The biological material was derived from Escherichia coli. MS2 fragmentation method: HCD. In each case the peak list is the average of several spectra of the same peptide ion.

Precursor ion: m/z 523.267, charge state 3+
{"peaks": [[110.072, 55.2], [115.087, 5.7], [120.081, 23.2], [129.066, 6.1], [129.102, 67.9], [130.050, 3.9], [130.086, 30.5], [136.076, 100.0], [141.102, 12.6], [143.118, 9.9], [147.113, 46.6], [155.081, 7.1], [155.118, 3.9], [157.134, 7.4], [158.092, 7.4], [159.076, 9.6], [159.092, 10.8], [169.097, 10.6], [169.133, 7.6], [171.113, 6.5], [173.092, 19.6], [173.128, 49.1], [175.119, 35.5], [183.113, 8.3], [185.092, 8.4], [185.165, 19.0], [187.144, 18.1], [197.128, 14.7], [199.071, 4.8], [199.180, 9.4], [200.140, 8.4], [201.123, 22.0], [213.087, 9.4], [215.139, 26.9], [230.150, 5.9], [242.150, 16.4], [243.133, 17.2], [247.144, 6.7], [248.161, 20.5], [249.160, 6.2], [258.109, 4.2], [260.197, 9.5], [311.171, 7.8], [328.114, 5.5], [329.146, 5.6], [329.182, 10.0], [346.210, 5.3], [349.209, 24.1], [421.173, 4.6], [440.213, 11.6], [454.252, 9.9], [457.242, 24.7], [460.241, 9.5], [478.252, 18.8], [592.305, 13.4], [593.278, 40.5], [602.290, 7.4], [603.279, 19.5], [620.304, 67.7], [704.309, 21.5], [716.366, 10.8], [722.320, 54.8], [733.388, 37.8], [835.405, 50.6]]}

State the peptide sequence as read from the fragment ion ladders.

The precursor appears at m/z 523.267 with charge 3+; its neutral mass is 1566.779 Da.

Stepping through the y ions from the C-terminus, beginning from water plus a proton (19.018):
y1 147.113: +128.095 = K
y2 248.161: +101.048 = T
y3 349.209: +101.048 = T
y4 478.252: +129.043 = E
y5 593.278: +115.026 = maybe D
y6 722.320: +129.042 = E
y7 835.405: +113.085 = L/I
Delta mass, final y ion to intact peptide (MH+): 732.38 = unidentified residues

b-ion series, N-terminus onward, starting at 1.007 (a proton):
b2 200.140: +199.133 = a gap that could be A + K
b3 329.182: +129.042 = E
b4 457.242: +128.060 = Q
b5 620.304: +163.062 = Y
b6 733.388: +113.084 = L/I

Putting the steps together: <gap 199.133>EQYLLE<gap 115.026>ETTK. This is not a full sequence. Read L as L or I.

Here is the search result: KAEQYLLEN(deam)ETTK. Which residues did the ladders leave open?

199.133 = KA (calculated 199.132)
115.026 = N(deam) (calculated 115.027)
The peptide's calculated mass is 1566.778 Da.

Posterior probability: 0.99
What each peak is: 136.076 imm Y | 129.102 y1-H2O | 620.304 b5 | 722.320 y6 | 835.405 y7 | 147.113 y1 | 593.278 y5 | 733.388 b6 | 130.086 y1-NH3 | 215.139 int(LE-CO) | 457.242 b4 | 349.209 y3 | 704.309 y6-H2O | 248.161 y2 | 603.279 b5-NH3 | 478.252 y4 | 243.133 int(LE) | 592.305 a5 | 440.213 b4-NH3 | 716.366 b6-NH3 | 329.182 b3 | 460.241 y4-H2O | 200.140 b2 | 183.113 b2-NH3 | 311.171 b3-H2O | 602.290 b5-H2O | 249.160 y2 isotope | 230.150 y2-H2O | 329.146 int(AEQ) | 421.173 int(EQY) | 258.109 int(EQ)